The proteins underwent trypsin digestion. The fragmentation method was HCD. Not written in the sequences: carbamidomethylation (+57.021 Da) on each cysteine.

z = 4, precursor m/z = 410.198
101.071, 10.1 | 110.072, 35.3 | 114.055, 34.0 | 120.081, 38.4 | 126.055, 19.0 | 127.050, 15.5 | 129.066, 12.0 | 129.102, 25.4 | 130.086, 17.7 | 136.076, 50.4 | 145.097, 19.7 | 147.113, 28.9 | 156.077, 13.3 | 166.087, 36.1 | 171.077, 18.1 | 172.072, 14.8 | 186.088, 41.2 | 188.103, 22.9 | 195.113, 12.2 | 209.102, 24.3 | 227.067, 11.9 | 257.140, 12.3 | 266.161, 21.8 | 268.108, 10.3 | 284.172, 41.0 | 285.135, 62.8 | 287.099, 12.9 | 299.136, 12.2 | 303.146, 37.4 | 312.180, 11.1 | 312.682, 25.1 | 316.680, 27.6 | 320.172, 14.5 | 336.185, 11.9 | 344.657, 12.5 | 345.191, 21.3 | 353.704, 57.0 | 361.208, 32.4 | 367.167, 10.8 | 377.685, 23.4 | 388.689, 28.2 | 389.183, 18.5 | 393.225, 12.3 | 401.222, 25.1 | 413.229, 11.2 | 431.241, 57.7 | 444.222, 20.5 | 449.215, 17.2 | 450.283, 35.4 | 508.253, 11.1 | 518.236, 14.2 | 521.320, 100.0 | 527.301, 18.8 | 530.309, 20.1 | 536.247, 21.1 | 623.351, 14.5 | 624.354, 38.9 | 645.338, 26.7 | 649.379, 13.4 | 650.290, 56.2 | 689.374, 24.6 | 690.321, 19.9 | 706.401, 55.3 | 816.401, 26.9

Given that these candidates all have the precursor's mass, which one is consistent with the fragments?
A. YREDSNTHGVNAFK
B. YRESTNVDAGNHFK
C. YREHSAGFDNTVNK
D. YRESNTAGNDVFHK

Choice D (YRESNTAGNDVFHK). Matched b and y ions stand at 3 for A, 6 for B, 3 for C and 11 for D.

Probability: 0.99
Matched peaks: Imm-H 110.072; Imm-F 120.081; y1-H2O 129.102; y1-NH3 130.086; Imm-Y 136.076; y1 147.113; y2-H2O 266.161; y2 284.172; int. GND 287.099; b2-NH3 303.146; b2 320.172; b6-H2O^2+ 367.167; y3-H2O 413.229; y3 431.241; y8^2+ 444.222; b3 449.215; a4 508.253; b4-H2O 518.236; y4 530.309; b4 536.247; y5 645.338; b5 650.290; y7 816.401